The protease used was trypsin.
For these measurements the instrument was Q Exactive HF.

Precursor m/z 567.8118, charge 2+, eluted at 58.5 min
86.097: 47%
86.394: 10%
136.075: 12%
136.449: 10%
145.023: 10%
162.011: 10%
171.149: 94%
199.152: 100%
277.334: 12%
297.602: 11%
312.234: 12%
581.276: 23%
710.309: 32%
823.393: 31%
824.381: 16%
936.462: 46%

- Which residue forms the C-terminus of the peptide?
  Arginine, symbol R.

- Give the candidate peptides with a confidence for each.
  VVLLEENYR (0.99)

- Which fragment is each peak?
  L/I immonium 86.097, Y immonium 136.075, a2 171.149, b3 312.234, y4 581.276, y5 710.309, y6 823.393, y7 936.462